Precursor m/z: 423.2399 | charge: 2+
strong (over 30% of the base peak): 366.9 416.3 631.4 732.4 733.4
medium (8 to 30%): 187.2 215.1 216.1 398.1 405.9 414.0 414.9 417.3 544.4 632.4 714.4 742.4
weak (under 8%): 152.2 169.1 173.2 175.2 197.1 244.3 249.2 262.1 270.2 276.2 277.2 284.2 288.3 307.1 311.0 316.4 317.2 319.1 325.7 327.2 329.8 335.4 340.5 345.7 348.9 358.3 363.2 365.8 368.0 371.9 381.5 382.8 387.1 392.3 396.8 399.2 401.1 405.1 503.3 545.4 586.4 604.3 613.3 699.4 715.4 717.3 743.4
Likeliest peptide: LTSKPGDK (prob. 99%)
Modified residues: none
Molecular formula: C36H64N10O13
Precursor mass error: -0.2 ppm
Share of listed intensity explained: 64%
Bonds covered: 7 of 7
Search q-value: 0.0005
Neutral mass: 844.465 Da
Order taken from the database: none
Matched peaks: {"187.2": "a2", "197.1": "b2-H2O", "215.1": "b2", "262.1": "y2", "284.2": "b3-H2O", "319.1": "y3", "366.9": "y7^2", "398.1": "y4-H2O", "416.3": "y4", "417.3": "y4 isotope", "544.4": "y5", "613.3": "y6-H2O", "631.4": "y6", "632.4": "y6 isotope", "699.4": "b7", "714.4": "y7-H2O", "732.4": "y7", "733.4": "y7 isotope"}

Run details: Sample conditions: organism: enrichment culture (Acetobacterium wieringae and Comamonas sp.); material: cells; medium: H2/bicarbonate minimal medium; treatment: isoprene; time: 10 days. Protease: trypsin. Instrument: Orbitrap Fusion Lumos, HCD. Low-resolution MS/MS; allow 0.5 m/z on fragment masses.